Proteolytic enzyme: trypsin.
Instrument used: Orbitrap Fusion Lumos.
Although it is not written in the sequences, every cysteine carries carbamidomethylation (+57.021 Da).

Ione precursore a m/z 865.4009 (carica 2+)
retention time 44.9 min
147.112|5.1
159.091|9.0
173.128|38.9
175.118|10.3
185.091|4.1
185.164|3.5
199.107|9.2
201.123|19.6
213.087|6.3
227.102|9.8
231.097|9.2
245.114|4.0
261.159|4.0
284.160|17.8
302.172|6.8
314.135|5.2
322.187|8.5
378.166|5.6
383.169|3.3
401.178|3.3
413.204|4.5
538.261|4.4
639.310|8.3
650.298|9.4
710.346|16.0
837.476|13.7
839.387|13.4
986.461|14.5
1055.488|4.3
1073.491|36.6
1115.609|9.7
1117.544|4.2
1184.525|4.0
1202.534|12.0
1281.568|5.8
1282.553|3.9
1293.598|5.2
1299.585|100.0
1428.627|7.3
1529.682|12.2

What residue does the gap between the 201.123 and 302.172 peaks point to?
Delta = 101.049; match: threonine (T) (residue mass 101.048).

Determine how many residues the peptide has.
Peptide length = 15 residues.

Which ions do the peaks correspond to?
mz,ion
175.12,y1
322.19,y2
538.26,y4
639.31,y5
710.35,y6
839.39,y7
986.46,y8
1073.49,y9
1202.53,y10
1299.59,y11
650.30,y11^2
1428.63,y12
1529.68,y13
201.12,b2
302.17,b3
1055.49,y9-H2O
1184.53,y10-H2O
1281.57,y11-H2O
1282.55,y11-NH3
284.16,b3-H2O
413.20,b4-H2O
173.13,a2
199.11,int. EP-CO
213.09,int. TE-H2O
227.10,int. EP
231.10,int. TE
314.14,int. PES

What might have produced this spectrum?
1. SITEPESFEATSEFR | very high

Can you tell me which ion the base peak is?
The peak at m/z 1299.585 is y11: the last 11 residues (PESFEATSEFR), charge 1+.

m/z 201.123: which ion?
Peak at m/z 201.123, assigned b2: the first 2 residues (SI), charge 1+.

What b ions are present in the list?
b2 and b3.

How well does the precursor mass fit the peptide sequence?
The error is +1.7 ppm, given a calculated m/z of 865.3994.